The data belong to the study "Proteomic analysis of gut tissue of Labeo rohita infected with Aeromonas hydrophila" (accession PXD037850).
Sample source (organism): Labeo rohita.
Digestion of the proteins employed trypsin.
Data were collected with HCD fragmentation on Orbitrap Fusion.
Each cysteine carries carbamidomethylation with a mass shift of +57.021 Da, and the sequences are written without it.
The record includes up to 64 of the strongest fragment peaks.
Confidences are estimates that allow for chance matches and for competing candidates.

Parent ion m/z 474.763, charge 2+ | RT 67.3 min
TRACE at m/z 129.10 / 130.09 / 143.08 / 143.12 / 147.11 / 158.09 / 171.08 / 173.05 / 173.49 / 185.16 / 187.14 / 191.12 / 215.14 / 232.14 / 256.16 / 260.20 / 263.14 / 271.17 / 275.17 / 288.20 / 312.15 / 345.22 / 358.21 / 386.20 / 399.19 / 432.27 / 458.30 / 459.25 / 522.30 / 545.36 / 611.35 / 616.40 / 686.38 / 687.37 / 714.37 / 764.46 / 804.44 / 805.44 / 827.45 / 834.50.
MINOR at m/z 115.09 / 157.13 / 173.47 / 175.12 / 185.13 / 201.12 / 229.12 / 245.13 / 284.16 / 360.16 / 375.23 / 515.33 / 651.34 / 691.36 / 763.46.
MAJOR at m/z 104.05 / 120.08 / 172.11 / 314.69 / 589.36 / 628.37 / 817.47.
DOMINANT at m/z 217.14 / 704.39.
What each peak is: 175.12 [y1+ +R], 288.20 [y2+ +L], 375.23 [y3+ +S], 589.36 [y5+ +LT], 704.39 [y6+ +D], 817.47 [y7+ +L], 245.13 [b2+ +ML], 360.16 [b3+ +D], 158.09 [y1-NH3+], 271.17 [y2-NH3+], 358.21 [y3-NH3+], 459.25 [y4-NH3+], 686.38 [y6-H2O+], 217.14 [a2+], 187.14 [internal LT-CO], 201.12 [internal SL], 215.14 [internal LT], 229.12 [internal LD], 104.05 [immonium M]
Peptide candidates: {"MLDLTSLR": "confident"}
PTMs: none | Formula: C40H73N11O13S | Theoretical neutral mass: 947.5110 Da | Share of listed intensity explained: 55% | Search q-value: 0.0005 | Neutral mass: 947.511 Da | Residues whose order the peaks leave open: L4-T5
Probably co-isolated: IAFAITAIK, 2+, precursor 474.30. Ions: 147.11 [y1+], 185.13 [b2+], 260.20 [y2+], 545.36 [y5+], 616.40 [y6+], 763.46 [y7+], 834.50 [y8+]